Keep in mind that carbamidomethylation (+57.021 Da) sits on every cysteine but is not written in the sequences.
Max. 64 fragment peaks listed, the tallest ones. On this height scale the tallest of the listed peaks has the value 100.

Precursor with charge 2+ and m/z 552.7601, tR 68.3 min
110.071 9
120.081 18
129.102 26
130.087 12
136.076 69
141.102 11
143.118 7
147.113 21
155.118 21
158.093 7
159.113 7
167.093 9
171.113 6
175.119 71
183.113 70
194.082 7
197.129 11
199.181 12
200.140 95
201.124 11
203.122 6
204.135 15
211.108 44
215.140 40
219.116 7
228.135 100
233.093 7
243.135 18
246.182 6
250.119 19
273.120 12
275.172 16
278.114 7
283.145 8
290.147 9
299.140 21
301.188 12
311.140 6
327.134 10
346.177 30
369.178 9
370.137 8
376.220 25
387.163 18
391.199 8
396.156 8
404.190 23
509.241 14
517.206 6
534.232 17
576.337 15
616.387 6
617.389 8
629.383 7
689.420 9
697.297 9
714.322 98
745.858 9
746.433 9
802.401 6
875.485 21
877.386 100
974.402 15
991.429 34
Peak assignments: y1+ +R (175.119), y2+ +D (290.147), y3+ +N (404.190), y5+ +YF (714.322), y6+ +Y (877.386), y7+ +N (991.429), b2+ +LN (228.135), b3+ +Y (391.199), y1-NH3+ (158.093), y2-NH3+ (273.120), y3-NH3+ (387.163), y4-NH3+ (534.232), y5-NH3+ (697.297), y7-NH3+ (974.402), b2-NH3+ (211.108), a2+ (200.140), internal NY-CO (250.119), internal NY (278.114), internal YF-CO (283.145), internal YY-CO (299.140), internal YF (311.140), internal YY (327.134), imm. F (120.081), imm. Y (136.076)
Peptide: LNYYFNDR 99%
Chemical formula: C51H69N13O15; Calculated mass: 1103.5036 Da; Intensity explained: 60%; From protein: Ribonuclease 3 (rnc, Q8RGX3); Species: Fusobacterium nucleatum; Precursor neutral mass: 1103.506 Da; Residues the ladder does not order: Y4-F5

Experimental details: Species: Fusobacterium nucleatum subsp. nucleatum ATCC 23726. Experimental condition: strain: ATCC 23726; material: cells; genome: NZ_CP028109.1. Protein cleavage by trypsin. How were the spectra acquired? On Orbitrap Fusion, using HCD.